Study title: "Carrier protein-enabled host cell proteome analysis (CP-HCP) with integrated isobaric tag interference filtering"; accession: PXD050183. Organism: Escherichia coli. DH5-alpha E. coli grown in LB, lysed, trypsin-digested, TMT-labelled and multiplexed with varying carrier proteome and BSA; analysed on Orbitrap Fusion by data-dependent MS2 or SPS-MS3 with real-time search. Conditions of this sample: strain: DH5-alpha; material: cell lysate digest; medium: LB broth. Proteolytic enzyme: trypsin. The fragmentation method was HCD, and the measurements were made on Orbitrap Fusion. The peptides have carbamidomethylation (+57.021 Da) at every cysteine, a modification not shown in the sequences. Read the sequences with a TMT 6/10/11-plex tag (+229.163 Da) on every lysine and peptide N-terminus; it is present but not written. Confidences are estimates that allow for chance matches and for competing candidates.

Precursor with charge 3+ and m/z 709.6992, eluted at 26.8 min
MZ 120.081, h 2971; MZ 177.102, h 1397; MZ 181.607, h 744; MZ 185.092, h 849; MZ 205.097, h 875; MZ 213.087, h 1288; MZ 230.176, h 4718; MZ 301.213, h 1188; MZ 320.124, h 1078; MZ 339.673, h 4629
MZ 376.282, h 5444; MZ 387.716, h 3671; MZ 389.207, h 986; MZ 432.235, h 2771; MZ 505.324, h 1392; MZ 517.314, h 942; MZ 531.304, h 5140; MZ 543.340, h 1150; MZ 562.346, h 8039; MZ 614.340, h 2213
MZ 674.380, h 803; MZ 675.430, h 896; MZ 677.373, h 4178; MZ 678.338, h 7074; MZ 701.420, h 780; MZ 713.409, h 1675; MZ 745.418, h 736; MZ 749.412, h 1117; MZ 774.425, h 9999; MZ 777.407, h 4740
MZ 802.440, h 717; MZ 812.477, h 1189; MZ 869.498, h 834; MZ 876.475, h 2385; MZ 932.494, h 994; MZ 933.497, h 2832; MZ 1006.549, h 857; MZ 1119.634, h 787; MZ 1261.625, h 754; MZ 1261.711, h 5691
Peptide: SDVM(ox)VVGFDGTPDGEK (99%)
Modifications: oxidation on M4; Theoretical neutral mass: 2126.0607 Da; Matched intensity: 74%; Protein match: Ribose import binding protein RbsB (rbsB, P02925); Measured neutral mass: 2126.076 Da; Residues whose order the peaks leave open: S1-D2, F8-D9, G10-T11
What each peak is: 774.43 = y5+, 562.35 = y3+, 678.34 = b4+, 376.28 = y1+, 531.30 = b3+, 777.41 = b5+, 677.37 = y4+, 387.72 = y5++, 120.08 = imm(F), 933.50 = b7+, 432.24 = b2+, 876.48 = b6+, 614.34 = b4-CH4SO+, 713.41 = b5-CH4SO+, 177.10 = internal GF-CO, 505.32 = y2+, 213.09 = internal PD, 812.48 = b6-CH4SO+, 749.41 = a5+, 320.12 = internal GFD, 932.49 = y7+, 205.10 = internal GF, 185.09 = internal PD-CO, 869.50 = b7-CH4SO+